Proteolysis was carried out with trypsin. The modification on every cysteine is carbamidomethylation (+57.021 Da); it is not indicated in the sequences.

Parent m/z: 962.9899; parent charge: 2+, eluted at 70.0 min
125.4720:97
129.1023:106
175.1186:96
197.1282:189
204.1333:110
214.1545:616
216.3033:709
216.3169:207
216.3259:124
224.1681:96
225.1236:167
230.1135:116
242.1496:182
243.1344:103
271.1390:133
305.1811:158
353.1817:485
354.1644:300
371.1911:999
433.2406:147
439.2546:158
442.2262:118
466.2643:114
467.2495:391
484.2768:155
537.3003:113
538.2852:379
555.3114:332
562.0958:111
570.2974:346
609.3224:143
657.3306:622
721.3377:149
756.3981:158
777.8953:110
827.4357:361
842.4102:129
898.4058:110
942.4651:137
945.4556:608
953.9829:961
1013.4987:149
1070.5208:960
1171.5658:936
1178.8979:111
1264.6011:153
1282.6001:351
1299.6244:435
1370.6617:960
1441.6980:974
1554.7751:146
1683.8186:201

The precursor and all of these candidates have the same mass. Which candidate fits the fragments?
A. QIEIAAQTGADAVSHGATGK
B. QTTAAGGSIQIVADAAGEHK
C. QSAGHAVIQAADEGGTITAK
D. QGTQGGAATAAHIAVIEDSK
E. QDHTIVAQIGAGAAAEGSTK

A, which is QIEIAAQTGADAVSHGATGK.

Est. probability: 99%
Assigned peaks: y1-H2O+ = 129.10; y2+ = 204.13; a2+ = 214.15; b2-NH3+ = 225.12; int. QT = 230.11; b2+ = 242.15; int. IE = 243.13; int. AAQ = 271.14; y3+ = 305.18; b3-H2O+ = 353.18; b3-NH3+ = 354.16; b3+ = 371.19; y5+ = 433.24; b4-H2O+ = 466.26; b4-NH3+ = 467.25; b4+ = 484.28; b5-H2O+ = 537.30; b5-NH3+ = 538.29; b5+ = 555.31; y6+ = 570.30; b6-NH3+ = 609.32; y7+ = 657.33; y8+ = 756.40; y17++ = 777.90; y9+ = 827.44; y18++ = 842.41; y10+ = 942.47; precursor-H2O++ = 953.98; y11+ = 1013.50; y12+ = 1070.52; y13+ = 1171.57; y14-NH3+ = 1282.60; y14+ = 1299.62; y15+ = 1370.66; y16+ = 1441.70; y17+ = 1554.78; y18+ = 1683.82